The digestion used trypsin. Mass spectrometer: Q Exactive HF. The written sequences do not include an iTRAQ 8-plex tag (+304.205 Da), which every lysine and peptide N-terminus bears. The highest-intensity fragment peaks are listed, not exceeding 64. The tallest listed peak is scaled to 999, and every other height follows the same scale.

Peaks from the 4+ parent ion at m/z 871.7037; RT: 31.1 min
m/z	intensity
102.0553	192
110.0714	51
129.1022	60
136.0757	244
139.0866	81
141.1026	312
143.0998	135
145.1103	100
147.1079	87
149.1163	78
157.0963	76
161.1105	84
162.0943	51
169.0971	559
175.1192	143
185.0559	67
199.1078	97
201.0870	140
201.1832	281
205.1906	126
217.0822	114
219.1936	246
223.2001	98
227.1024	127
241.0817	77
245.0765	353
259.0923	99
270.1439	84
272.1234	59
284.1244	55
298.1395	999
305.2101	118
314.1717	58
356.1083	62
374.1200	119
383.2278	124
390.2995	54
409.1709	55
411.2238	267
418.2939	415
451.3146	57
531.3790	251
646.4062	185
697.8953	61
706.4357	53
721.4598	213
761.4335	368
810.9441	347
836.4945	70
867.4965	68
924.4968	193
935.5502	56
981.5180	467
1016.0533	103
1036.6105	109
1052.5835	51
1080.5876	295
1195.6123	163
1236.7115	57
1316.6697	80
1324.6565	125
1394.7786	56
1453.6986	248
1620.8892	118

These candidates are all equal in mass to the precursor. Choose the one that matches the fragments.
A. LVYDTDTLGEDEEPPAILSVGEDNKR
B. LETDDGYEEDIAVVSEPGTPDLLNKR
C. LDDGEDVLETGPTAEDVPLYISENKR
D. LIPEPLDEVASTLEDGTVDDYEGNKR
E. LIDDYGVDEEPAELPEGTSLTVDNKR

E fits best. The matched b and y ions number 4 for A, 3 for B, 3 for C, 4 for D and 22 for E.

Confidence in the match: secure
Fragment matches:
m/z 175.1192: y1
m/z 721.4598: y3
m/z 836.4945: y4
m/z 935.5502: y5
m/z 1036.6105: y6
m/z 1236.7115: y8
m/z 1394.7786: y10
m/z 697.8953: y10++
m/z 1620.8892: y12
m/z 810.9441: y12++
m/z 867.4965: y13++
m/z 1016.0533: y16++
m/z 418.2939: b1
m/z 531.3790: b2
m/z 646.4062: b3
m/z 761.4335: b4
m/z 924.4968: b5
m/z 981.5180: b6
m/z 1080.5876: b7
m/z 1195.6123: b8
m/z 1324.6565: b9
m/z 1453.6986: b10
m/z 390.2995: a1
m/z 129.1022: int GV-CO
m/z 141.1026: int PA-CO
m/z 157.0963: int GV
m/z 169.0971: int PA
m/z 199.1078: int EP-CO
m/z 201.0870: int AE
m/z 217.0822: int DE-CO
m/z 227.1024: int EP
m/z 241.0817: int EE-H2O
m/z 245.0765: int DE
m/z 259.0923: int EE
m/z 272.1234: int GVD
m/z 284.1244: int PEG
m/z 298.1395: int EPA
m/z 314.1717: int AEL
m/z 356.1083: int DEE-H2O
m/z 374.1200: int DEE
m/z 411.2238: int PAEL
m/z 102.0553: imm. E
m/z 136.0757: imm. Y
m/z 305.2101: intact tag